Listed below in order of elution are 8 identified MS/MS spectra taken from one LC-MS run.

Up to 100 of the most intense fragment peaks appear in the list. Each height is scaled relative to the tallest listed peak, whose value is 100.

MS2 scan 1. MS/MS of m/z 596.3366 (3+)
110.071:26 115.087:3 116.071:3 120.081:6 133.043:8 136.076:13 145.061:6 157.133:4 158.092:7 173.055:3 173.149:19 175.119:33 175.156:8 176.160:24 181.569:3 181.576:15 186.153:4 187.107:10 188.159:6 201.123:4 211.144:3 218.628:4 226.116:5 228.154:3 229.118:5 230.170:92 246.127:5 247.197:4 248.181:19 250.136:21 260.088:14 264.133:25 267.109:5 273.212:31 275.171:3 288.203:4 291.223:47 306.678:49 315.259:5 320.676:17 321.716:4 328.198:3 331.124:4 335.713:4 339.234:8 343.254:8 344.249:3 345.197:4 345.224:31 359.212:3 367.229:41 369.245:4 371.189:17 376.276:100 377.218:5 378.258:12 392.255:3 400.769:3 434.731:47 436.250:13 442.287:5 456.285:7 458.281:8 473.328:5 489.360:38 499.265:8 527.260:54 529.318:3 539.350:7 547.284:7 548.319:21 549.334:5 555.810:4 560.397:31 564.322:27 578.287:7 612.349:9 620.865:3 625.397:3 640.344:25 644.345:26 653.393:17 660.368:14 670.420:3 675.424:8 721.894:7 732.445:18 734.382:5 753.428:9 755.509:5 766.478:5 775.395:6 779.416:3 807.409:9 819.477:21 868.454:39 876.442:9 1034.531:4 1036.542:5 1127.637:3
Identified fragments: 158.092 (y1-NH3) | 175.119 (y1) | 230.170 (whole tag) | 288.203 (y2) | 328.198 (y3-NH3) | 335.713 (b4++) | 345.224 (y3) | 392.255 (b5++) | 456.285 (b6++) | 539.350 (b3-NH3) | 547.284 (y5) | 555.810 (b8-NH3++) | 564.322 (b8++) | 612.349 (b9-NH3++) | 620.865 (b9++) | 653.393 (b4-NH3) | 660.368 (y6) | 670.420 (b4) | 721.894 (b11++) | 766.478 (b5-NH3) | 775.395 (y7) | 876.442 (y8) | 1127.637 (b8)
Best candidate: (tmt)-RIGNLQTDLSDGLR
Match probability: 99%
Modifications: a TMT 6/10/11-plex tag on the N-terminus
Calculated mass: 1785.9900 Da
Mass error: -1.1 ppm
Share of listed intensity explained: 22%

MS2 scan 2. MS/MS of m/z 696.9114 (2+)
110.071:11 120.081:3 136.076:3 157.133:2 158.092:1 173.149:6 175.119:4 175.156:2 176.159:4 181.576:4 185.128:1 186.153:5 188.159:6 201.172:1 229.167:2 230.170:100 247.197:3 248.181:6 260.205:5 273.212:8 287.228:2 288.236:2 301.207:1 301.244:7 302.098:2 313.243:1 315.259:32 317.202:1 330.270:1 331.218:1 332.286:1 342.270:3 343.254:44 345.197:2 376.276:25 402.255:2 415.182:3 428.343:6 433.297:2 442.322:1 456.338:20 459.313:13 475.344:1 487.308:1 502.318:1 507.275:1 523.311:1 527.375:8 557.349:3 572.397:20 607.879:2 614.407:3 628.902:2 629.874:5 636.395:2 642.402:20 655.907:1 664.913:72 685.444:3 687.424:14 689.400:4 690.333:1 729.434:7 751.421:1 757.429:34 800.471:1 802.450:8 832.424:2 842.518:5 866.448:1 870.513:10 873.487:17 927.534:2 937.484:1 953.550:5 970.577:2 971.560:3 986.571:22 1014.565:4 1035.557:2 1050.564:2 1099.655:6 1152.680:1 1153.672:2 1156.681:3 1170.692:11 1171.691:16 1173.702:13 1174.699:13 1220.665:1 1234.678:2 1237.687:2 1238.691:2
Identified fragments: 230.170 (whole tag) | 302.098 (internal-ADD) | 315.259 (a1) | 343.254 (b1) | 376.276 (y1) | 415.182 (internal-IADD) | 428.343 (a2) | 456.338 (b2) | 459.313 (y2-CH4SO) | 523.311 (y2) | 527.375 (b3) | 572.397 (y3-CH4SO) | 614.407 (a4) | 636.395 (y3) | 642.402 (b4) | 664.913 (precursor-CH4SO++) | 687.424 (y4-CH4SO) | 729.434 (a5) | 751.421 (y4) | 757.429 (b5) | 802.450 (y5-CH4SO) | 842.518 (a6) | 866.448 (y5) | 870.513 (b6) | 873.487 (y6-CH4SO) | 937.484 (y6) | 953.550 (b7-CH4SO) | 986.571 (y7-CH4SO) | 1050.564 (y7)
Best candidate: (tmt)-IIADDLM(ox)K(tmt)
Match probability: 99%
Modifications: a TMT 6/10/11-plex tag on the N-terminus, oxidation on M7 and a TMT 6/10/11-plex tag on K8
Calculated mass: 1391.8100 Da
Mass error: -1.2 ppm
Share of listed intensity explained: 70%

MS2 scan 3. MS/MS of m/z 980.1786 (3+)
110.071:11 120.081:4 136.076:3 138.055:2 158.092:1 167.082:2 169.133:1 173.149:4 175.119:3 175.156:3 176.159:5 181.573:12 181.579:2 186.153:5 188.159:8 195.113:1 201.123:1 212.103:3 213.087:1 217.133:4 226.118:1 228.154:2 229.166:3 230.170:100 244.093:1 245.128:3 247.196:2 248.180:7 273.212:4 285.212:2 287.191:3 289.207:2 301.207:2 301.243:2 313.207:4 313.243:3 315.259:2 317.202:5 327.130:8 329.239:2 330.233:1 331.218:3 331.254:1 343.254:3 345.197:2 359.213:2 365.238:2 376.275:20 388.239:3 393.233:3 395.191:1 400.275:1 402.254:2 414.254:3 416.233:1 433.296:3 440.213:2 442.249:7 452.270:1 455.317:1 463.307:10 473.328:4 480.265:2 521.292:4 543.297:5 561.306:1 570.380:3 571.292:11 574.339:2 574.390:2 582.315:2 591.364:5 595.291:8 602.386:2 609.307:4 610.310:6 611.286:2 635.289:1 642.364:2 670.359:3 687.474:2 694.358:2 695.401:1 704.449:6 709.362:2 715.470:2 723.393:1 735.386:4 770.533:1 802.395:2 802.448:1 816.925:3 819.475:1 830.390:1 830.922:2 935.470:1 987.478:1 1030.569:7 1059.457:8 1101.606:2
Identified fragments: 120.081 (Imm-F) | 230.170 (whole tag) | 376.275 (y1) | 442.249 (b2-CH4SO) | 463.307 (y2) | 571.292 (b3-CH4SO) | 574.339 (y3-NH3) | 591.364 (y3) | 635.289 (b3) | 670.359 (b4-CH4SO) | 704.449 (y4) | 802.448 (y5-NH3) | 819.475 (y5) | 830.390 (b5-CH4SO) | 1030.569 (y7) | 1059.457 (b8-CH4SO) | 1101.606 (y8)
Best candidate: (tmt)-M(ox)EEVC(cam)GGDK(tmt)PFLAPNDLQSK(tmt)
Match probability: 90%
Modifications: a TMT 6/10/11-plex tag on the N-terminus, oxidation on M1, carbamidomethylation on C5, a TMT 6/10/11-plex tag on K9 and a TMT 6/10/11-plex tag on K20
Calculated mass: 2937.5185 Da
Mass error: -1.5 ppm
Share of listed intensity explained: 44%

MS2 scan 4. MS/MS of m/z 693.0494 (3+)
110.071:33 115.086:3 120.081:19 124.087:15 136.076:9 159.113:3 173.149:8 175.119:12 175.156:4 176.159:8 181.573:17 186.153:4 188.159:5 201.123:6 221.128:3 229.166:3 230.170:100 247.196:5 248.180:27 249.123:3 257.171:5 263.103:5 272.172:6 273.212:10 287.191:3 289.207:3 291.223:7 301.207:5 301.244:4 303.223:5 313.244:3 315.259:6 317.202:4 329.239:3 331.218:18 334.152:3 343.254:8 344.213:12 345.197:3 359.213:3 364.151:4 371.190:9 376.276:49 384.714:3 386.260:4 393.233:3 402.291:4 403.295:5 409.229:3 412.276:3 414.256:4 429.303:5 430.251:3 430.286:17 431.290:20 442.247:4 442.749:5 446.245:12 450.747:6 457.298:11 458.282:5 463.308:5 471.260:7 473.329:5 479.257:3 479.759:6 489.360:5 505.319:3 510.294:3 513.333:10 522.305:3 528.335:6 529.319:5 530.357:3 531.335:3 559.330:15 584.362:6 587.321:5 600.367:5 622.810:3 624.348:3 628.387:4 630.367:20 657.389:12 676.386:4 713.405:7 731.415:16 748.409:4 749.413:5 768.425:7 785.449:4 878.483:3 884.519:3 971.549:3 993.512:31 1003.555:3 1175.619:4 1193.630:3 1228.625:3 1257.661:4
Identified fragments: 110.071 (Imm-H) | 120.081 (Imm-F) | 230.170 (whole tag) | 257.171 (y2++) | 289.207 (a1) | 317.202 (b1) | 364.151 (internal-TFD) | 376.276 (y1) | 384.714 (y5-NH3++) | 446.245 (b2) | 513.333 (y2) | 531.335 (a3) | 559.330 (b3) | 600.367 (y3) | 630.367 (b4) | 657.389 (y4) | 713.405 (b5-H2O) | 731.415 (b5) | 768.425 (y5-NH3) | 785.449 (y5) | 878.483 (b6) | 884.519 (y6) | 971.549 (y7) | 993.512 (b7) | 1175.619 (b9-H2O) | 1193.630 (b9)
Best candidate: (tmt)-SELATFDLSVQGSHK(tmt)
Match probability: 99%
Modifications: a TMT 6/10/11-plex tag on the N-terminus and a TMT 6/10/11-plex tag on K15
Calculated mass: 2076.1257 Da
Mass error: +0.3 ppm
Share of listed intensity explained: 46%

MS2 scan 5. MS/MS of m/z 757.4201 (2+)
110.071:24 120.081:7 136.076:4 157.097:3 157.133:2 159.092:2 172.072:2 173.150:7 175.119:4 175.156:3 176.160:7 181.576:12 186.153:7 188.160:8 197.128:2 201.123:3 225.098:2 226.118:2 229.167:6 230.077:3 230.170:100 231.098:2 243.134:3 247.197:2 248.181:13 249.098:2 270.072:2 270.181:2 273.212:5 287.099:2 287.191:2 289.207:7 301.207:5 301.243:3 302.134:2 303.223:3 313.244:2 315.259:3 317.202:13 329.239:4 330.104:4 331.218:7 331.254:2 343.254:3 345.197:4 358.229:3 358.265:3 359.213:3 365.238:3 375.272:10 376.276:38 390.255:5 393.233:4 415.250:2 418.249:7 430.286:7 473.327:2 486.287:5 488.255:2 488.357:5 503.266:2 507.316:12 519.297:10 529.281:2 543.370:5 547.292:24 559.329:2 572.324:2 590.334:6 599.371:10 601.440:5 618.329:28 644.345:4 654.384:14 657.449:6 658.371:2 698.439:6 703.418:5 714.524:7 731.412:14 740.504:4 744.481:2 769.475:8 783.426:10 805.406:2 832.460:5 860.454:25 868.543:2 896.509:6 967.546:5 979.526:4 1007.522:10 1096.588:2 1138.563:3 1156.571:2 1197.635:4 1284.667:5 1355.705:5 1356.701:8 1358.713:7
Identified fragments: 120.081 (Imm-F) | 230.170 (whole tag) | 289.207 (a1) | 302.134 (internal-TEA) | 317.202 (b1) | 358.265 (y1-H2O) | 376.276 (y1) | 390.255 (a2) | 418.249 (b2) | 507.316 (y2) | 519.297 (a3) | 529.281 (b3-H2O) | 547.292 (b3) | 590.334 (a4) | 618.329 (b4) | 654.384 (y3) | 703.418 (a5) | 731.412 (b5) | 783.426 (y4) | 832.460 (a6) | 860.454 (b6) | 896.509 (y5) | 967.546 (y6) | 979.526 (a7) | 1007.522 (b7) | 1096.588 (y7) | 1138.563 (b8) | 1197.635 (y8)
Best candidate: (tmt)-STEALEFMK(tmt)
Match probability: 99%
Modifications: a TMT 6/10/11-plex tag on the N-terminus and a TMT 6/10/11-plex tag on K9
Calculated mass: 1512.8264 Da
Mass error: -0.5 ppm
Share of listed intensity explained: 53%

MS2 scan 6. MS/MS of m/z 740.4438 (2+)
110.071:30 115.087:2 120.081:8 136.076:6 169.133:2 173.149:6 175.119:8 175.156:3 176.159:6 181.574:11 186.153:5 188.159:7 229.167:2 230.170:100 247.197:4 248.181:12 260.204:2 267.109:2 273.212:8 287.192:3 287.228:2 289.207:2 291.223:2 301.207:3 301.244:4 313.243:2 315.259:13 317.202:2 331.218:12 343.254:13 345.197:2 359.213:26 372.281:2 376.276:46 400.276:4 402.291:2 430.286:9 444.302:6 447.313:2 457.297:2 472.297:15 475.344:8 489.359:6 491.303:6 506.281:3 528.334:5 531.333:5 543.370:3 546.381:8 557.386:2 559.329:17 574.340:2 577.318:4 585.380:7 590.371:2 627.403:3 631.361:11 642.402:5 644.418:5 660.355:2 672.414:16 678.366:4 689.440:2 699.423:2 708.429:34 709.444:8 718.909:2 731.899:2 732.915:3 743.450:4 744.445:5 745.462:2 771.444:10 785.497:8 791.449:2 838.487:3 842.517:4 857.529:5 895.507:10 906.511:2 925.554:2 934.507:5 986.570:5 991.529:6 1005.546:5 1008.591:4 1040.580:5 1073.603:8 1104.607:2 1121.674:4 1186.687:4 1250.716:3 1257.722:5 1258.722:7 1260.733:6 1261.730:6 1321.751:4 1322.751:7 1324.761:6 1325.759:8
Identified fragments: 120.081 (Imm-F) | 230.170 (whole tag) | 331.218 (a1) | 359.213 (b1) | 376.276 (y1) | 475.344 (y2) | 506.281 (b2) | 577.318 (b3) | 590.371 (y3) | 660.355 (b4-H2O) | 672.414 (y4-NH3) | 678.366 (b4) | 689.440 (y4) | 785.497 (y5-NH3) | 791.449 (b5) | 1005.546 (b7) | 1104.607 (b8) | 1121.674 (y8)
Best candidate: (tmt)-EFATIVDVK(tmt)
Match probability: 98%
Modifications: a TMT 6/10/11-plex tag on the N-terminus and a TMT 6/10/11-plex tag on K9
Calculated mass: 1478.8750 Da
Mass error: -1.3 ppm
Share of listed intensity explained: 35%
Likely interfering peptide: (tmt)-ELLGEYGLK(tmt), charge 2, m/z 740.44; its peaks: 472.297 (b2) | 489.359 (y2) | 546.381 (y3) | 585.380 (b3) | 642.402 (b4) | 709.444 (y4) | 771.444 (b5) | 838.487 (y5) | 895.507 (y6) | 934.507 (b6) | 991.529 (b7) | 1008.591 (y7)

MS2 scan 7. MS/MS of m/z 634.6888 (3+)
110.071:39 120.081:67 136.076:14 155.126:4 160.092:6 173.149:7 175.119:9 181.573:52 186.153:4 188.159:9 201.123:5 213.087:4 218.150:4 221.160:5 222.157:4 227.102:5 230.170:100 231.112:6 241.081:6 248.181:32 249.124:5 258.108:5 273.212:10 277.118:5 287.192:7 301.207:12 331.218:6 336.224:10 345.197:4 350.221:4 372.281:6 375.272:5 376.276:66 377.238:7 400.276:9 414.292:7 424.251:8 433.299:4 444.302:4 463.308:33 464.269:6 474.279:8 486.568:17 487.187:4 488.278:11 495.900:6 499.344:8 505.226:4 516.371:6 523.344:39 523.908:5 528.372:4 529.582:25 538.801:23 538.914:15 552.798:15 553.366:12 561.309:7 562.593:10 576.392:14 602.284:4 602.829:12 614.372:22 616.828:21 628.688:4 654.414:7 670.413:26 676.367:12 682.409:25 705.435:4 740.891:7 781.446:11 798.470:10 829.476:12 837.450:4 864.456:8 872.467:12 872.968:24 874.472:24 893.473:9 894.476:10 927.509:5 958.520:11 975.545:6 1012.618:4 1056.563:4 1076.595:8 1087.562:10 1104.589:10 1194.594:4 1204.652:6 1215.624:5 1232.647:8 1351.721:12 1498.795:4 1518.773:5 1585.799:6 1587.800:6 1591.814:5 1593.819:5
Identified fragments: 120.081 (Imm-F) | 230.170 (whole tag) | 273.212 (a1) | 301.207 (b1) | 350.221 (b4++) | 376.276 (y1) | 414.292 (b2) | 488.278 (b6++) | 523.344 (y2) | 552.798 (b7++) | 553.366 (b3-NH3) | 616.828 (b8++) | 628.688 (precursor-H2O+++) | 670.413 (y3) | 682.409 (b4-NH3) | 781.446 (y4-NH3) | 798.470 (y4) | 829.476 (b5-NH3) | 927.509 (y5) | 958.520 (b6-NH3) | 975.545 (b6) | 1056.563 (y6) | 1076.595 (a7) | 1087.562 (b7-NH3) | 1104.589 (b7) | 1204.652 (a8) | 1215.624 (b8-NH3) | 1232.647 (b8)
Best candidate: (tmt)-ALREFEEQFFK(tmt)
Match probability: 99%
Modifications: a TMT 6/10/11-plex tag on the N-terminus and a TMT 6/10/11-plex tag on K11
Calculated mass: 1901.0453 Da
Mass error: -0.4 ppm
Share of listed intensity explained: 43%

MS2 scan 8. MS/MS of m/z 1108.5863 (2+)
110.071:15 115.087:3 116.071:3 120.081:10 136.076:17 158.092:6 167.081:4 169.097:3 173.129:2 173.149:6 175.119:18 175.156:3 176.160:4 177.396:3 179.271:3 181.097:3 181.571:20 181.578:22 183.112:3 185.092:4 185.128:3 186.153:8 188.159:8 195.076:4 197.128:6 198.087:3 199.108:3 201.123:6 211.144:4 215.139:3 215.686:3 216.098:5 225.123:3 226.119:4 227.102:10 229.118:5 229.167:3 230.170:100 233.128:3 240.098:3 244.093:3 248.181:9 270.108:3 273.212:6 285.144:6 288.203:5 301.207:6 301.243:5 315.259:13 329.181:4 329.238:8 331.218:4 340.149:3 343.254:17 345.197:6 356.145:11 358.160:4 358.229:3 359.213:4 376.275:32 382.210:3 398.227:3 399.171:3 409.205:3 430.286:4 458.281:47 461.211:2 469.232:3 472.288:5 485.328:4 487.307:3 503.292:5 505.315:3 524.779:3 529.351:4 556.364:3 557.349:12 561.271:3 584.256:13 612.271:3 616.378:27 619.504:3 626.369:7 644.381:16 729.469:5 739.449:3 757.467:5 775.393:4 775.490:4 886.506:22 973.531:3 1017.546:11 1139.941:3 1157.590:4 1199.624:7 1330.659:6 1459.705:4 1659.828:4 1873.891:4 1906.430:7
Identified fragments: 158.092 (y1-NH3) | 175.119 (y1) | 230.170 (whole tag) | 288.203 (y2) | 315.259 (a1) | 329.181 (internal-ISQ) | 340.149 (internal-ELD-H2O) | 343.254 (b1) | 356.145 (internal-PEE) | 358.160 (internal-ELD) | 430.286 (a2) | 458.281 (b2) | 469.232 (internal-PEEL) | 503.292 (y4) | 529.351 (a3) | 557.349 (b3) | 584.256 (internal-PEELD) | 616.378 (y5) | 626.369 (b4-H2O) | 644.381 (b4) | 729.469 (a5) | 739.449 (b5-H2O) | 757.467 (b5) | 886.506 (b6) | 973.531 (y8) | 1017.546 (b7) | 1199.624 (y10) | 1330.659 (y11) | 1459.705 (y12) | 1659.828 (y14)
Best candidate: (tmt)-LDVSIEMPEELDISQLR
Match probability: 99%
Modifications: a TMT 6/10/11-plex tag on the N-terminus
Calculated mass: 2215.1609 Da
Mass error: -1.3 ppm
Share of listed intensity explained: 51%

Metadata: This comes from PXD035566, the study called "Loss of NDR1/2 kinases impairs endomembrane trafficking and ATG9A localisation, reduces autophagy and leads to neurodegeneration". Sample: Mus musculus. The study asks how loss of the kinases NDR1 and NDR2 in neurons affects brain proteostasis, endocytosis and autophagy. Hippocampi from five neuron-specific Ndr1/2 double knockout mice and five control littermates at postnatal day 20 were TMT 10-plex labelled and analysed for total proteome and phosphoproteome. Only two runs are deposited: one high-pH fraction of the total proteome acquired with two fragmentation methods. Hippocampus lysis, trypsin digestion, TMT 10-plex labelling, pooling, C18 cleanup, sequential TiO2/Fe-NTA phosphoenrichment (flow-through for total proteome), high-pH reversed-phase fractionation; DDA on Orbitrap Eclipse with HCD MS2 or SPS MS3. Digestion: trypsin. Data were collected with HCD fragmentation on Orbitrap Eclipse.